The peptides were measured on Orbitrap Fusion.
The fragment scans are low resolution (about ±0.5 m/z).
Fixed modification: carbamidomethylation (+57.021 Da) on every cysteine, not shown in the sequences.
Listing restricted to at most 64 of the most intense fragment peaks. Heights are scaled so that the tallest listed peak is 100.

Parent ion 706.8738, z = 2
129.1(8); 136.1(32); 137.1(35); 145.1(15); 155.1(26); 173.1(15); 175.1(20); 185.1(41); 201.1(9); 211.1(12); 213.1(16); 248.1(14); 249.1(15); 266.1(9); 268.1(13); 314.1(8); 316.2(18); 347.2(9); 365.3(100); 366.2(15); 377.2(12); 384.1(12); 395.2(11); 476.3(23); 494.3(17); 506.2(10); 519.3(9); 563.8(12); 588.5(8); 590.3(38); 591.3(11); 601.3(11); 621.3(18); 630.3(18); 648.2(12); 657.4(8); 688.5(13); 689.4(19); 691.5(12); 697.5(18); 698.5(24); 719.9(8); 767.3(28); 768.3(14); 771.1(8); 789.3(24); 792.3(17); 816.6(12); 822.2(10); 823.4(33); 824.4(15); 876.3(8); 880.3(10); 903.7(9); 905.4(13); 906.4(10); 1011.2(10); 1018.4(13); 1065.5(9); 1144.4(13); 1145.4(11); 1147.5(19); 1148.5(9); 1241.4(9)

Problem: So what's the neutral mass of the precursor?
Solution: 1411.733 Da, obtained as 2 × (m/z − 1.00728).

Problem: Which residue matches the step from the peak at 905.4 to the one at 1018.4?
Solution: The interval measures 113.0 and matches leucine or isoleucine (L/I), residue mass 113.1.

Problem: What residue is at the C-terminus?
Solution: That is arginine (R).

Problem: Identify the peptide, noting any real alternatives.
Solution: VR[Label:13C(6)15N(4)]ELISDNQYR[Label:13C(6)15N(4)] (confidence 99%)

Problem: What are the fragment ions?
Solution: 185.1 (y1+ +R[Label:13C(6)15N(4)]), 476.3 (y3+ +QY), 590.3 (y4+ +N), 792.3 (y6+ +SD), 905.4 (y7+ +I), 1018.4 (y8+ +L), 1147.5 (y9+ +E), 657.4 (y10++ +R[Label:13C(6)15N(4)]), 266.1 (b2+ +VR[Label:13C(6)15N(4)]), 395.2 (b3+ +E), 621.3 (b5+ +LI), 823.4 (b7+ +SD), 1065.5 (b9+ +NQ), 248.1 (b2-H2O+), 249.1 (b2-NH3+), 377.2 (b3-H2O+), 691.5 (b6-NH3+), 136.1 (imm Y), 591.3 (y4+ M+1), 824.4 (b7+ M+1), 906.4 (y7+ M+1), 1148.5 (y9+ M+1)

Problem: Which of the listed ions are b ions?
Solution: b2, b3, b5, b7 and b9.